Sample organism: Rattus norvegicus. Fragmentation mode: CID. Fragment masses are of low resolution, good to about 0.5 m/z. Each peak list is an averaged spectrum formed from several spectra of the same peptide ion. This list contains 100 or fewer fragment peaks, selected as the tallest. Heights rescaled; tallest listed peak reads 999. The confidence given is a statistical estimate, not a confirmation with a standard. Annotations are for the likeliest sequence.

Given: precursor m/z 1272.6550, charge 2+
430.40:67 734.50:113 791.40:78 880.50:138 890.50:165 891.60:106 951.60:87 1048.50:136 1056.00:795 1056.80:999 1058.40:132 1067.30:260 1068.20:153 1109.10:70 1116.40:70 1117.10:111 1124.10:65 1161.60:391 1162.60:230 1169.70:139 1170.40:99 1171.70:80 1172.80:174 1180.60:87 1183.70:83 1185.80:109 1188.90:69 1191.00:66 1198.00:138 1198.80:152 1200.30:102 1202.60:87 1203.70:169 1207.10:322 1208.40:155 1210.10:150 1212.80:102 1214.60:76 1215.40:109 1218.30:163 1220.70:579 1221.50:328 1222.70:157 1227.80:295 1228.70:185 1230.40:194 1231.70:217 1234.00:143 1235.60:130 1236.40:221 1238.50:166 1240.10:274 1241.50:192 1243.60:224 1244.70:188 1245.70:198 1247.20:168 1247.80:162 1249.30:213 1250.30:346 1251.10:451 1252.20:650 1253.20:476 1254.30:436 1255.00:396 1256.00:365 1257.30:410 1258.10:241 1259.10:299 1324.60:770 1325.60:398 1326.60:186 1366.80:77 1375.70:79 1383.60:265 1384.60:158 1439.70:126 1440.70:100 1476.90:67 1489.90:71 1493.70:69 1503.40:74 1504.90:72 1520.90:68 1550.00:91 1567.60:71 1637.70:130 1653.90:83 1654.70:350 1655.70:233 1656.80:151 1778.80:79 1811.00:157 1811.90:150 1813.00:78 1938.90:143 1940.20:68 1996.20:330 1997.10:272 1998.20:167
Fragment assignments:
m/z 880.50: y7
m/z 951.60: y8 +A
m/z 1161.60: y10 +PL
m/z 1324.60: y11 +Y
m/z 1439.70: y12 +D
m/z 1567.60: y13 +Q
m/z 1654.70: y14 +S
m/z 1811.00: y16 +GV
m/z 1938.90: y18 +GA
m/z 1996.20: y19 +G
m/z 1067.30: y20 2+ +H
m/z 1116.40: y21 2+ +V
m/z 1180.60: y22 2+ +Q
m/z 734.50: b8
m/z 791.40: b9 +G
m/z 890.50: b10 +V
m/z 1220.70: b13 +SQD
m/z 1383.60: b14 +Y
m/z 1778.80: b18
m/z 1185.80: b23 2+
m/z 1637.70: y14-NH3
m/z 1171.70: y22-H2O 2+
m/z 1202.60: b13-H2O
m/z 1366.80: b14-NH3
m/z 891.60: b10 13C
m/z 1162.60: y10 13C
m/z 1221.50: b13 13C
m/z 1325.60: y11 13C
m/z 1384.60: b14 13C
m/z 1440.70: y12 13C
m/z 1655.70: y14 13C
m/z 1811.90: y16 13C
m/z 1997.10: y19 13C
Top hit: AIQVHGGAGVSQDYPLANMYAIIR
Certainty: 0.99
Mods: none | Calculated mass: 2543.2955 Da | Backbone bonds with an ion: 16 of 23 | From protein: Acyl-CoA dehydrogenase family member 11 (Acad11, B3DMA2) | Location: 724-747 | Taxon: Rattus norvegicus | Order not shown by the fragments: A1-I2, G7-A8, P15-L16, M19-I23